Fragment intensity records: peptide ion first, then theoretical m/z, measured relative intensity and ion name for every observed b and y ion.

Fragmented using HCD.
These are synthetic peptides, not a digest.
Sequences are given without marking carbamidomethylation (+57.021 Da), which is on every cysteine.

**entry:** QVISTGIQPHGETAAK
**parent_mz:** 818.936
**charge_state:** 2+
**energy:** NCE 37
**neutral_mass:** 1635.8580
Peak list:
810.41/100 = y8
228.13/62 = b2
576.30/32 = y6
1296.65/23 = y13
1108.57/22 = y11
713.36/21 = y7
1409.74/15 = y14
1209.62/14 = y12
390.23/13 = y4
341.22/10 = b3
147.11/10 = y1
218.15/9 = y2
289.19/8 = y3
519.28/8 = y5
938.47/6 = y9

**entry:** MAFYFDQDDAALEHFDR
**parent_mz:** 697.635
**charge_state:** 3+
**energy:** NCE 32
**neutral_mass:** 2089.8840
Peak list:
203.08/100 = b2
887.44/74 = y7
350.15/70 = b3
1188.53/68 = y10
816.40/67 = y6
789.84/66 = y13²⁺
574.27/65 = y4
175.12/63 = y1
703.32/61 = y5
958.47/55 = y8
716.31/52 = y12²⁺
1073.50/36 = y9
437.21/32 = y3
1431.61/32 = y12
658.80/24 = y11²⁺
1316.59/23 = y11
871.38/23 = y14²⁺
537.25/21 = y9²⁺
290.15/12 = y2
479.74/10 = y8²⁺
219.11/9 = y3²⁺
594.77/8 = y10²⁺

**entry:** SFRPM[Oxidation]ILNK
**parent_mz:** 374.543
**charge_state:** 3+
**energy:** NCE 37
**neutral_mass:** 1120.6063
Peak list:
261.16/100 = y2
147.11/99 = y1
391.21/96 = b3
374.24/37 = y3
196.11/28 = b3²⁺
634.36/22 = y5
635.30/18 = b5
235.11/12 = b2
488.26/10 = b8²⁺
488.26/10 = b4
444.26/8 = y7²⁺
244.63/6 = b4²⁺
317.68/5 = y5²⁺
366.21/5 = y6²⁺
318.15/4 = b5²⁺
748.38/4 = b6
731.41/3 = y6

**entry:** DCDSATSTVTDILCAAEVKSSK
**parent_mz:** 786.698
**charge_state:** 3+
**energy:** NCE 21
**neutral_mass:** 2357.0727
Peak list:
1042.01/100 = y20²⁺
905.47/92 = y17²⁺
276.06/55 = b2
984.50/55 = y19²⁺
940.99/51 = y18²⁺
391.09/34 = b3
854.94/31 = y16²⁺
478.12/24 = b4
711.37/21 = y13²⁺
549.16/18 = b5
147.11/16 = y1
811.43/13 = y15²⁺
760.90/13 = y14²⁺

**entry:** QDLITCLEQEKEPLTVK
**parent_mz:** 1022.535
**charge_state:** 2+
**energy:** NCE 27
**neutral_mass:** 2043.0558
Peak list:
357.18/100 = b3
557.37/81 = y5
1574.81/56 = y13
787.91/47 = y13²⁺
900.99/35 = y15²⁺
244.09/33 = b2
246.18/29 = y2
1473.76/28 = y12
470.26/26 = b4
1200.65/25 = y10
1313.73/24 = y11
1487.70/23 = b12
347.23/23 = y3
814.50/22 = y7
147.11/20 = y1
958.51/17 = y16²⁺
686.41/17 = y6
943.55/17 = y8
737.38/16 = y12²⁺
973.47/15 = b8
1071.60/14 = y9
844.45/14 = y14²⁺
792.88/13 = b13²⁺

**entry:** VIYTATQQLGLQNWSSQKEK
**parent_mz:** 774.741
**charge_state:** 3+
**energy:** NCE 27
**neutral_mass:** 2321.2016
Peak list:
1055.53/100 = y18²⁺
213.16/37 = b2
974.00/36 = y17²⁺
923.48/33 = y16²⁺
887.96/27 = y15²⁺
1304.66/11 = y11
773.40/8 = y13²⁺
706.37/7 = y6
1134.55/7 = y9
837.43/6 = y14²⁺
1417.74/6 = y12
709.38/6 = y12²⁺
147.11/6 = y1
376.22/5 = b3
652.83/5 = y11²⁺
1112.07/5 = y19²⁺
477.27/3 = b4

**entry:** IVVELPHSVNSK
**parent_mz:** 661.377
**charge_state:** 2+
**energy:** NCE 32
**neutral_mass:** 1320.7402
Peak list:
768.40/100 = y7
213.16/65 = b2
1109.59/38 = y10
441.27/24 = b4
1010.53/24 = y9
555.30/22 = y10²⁺
881.48/18 = y8
534.29/16 = y5
312.23/14 = b3
384.70/13 = y7²⁺
671.35/11 = y6
604.84/7 = y11²⁺
147.11/7 = y1
234.14/7 = y2
348.19/6 = y3
505.77/5 = y9²⁺
447.26/4 = y4
336.18/4 = y6²⁺
1208.66/3 = y11
554.35/3 = b5

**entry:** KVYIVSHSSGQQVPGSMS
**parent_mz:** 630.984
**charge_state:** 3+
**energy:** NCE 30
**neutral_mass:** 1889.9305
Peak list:
657.84/100 = b12²⁺
478.20/97 = y5
707.38/73 = b13²⁺
593.81/26 = b11²⁺
106.05/21 = y1
237.09/18 = y2
827.93/12 = b16²⁺
1186.62/12 = b11
784.41/8 = b15²⁺
1314.68/6 = b12
504.32/5 = b4
228.17/5 = b2
1413.75/5 = b13
391.23/4 = b3

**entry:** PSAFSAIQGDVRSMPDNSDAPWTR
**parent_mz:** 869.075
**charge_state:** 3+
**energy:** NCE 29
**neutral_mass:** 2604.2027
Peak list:
816.38/100 = y14²⁺
1102.01/89 = y20²⁺
630.34/83 = y5
966.44/67 = y17²⁺
256.13/55 = b3
1022.98/55 = y18²⁺
1175.55/43 = y21²⁺
1023.96/41 = b20²⁺
1058.50/38 = y19²⁺
1254.58/36 = y23²⁺
1211.07/34 = y22²⁺
185.09/34 = b2
902.41/29 = y16²⁺
946.44/25 = y8
832.39/24 = y7
403.20/20 = b4
175.12/18 = y1
1158.52/18 = y10
561.27/17 = b6
559.30/15 = y4
974.46/12 = b10
674.35/9 = b7
766.85/8 = y13²⁺
490.23/7 = b5
988.44/7 = b19²⁺
658.83/6 = b13²⁺
579.76/6 = y10²⁺

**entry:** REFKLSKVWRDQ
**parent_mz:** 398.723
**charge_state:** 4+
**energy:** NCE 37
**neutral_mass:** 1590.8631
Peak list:
604.28/100 = y4
286.15/79 = b2
703.35/60 = y5
561.31/39 = b4
433.22/37 = b3
418.20/26 = y3
918.48/14 = y7
831.45/9 = y6
337.70/9 = b5²⁺
459.74/7 = y7²⁺
674.40/7 = b5
445.27/6 = b7²⁺
147.08/6 = y1
516.29/5 = y8²⁺
761.43/5 = b6
381.22/4 = b6²⁺
262.10/4 = y2
1031.56/2 = y8
494.80/2 = b8²⁺
580.33/2 = y9²⁺
281.16/1 = b4²⁺
482.61/1 = b11³⁺
889.53/1 = b7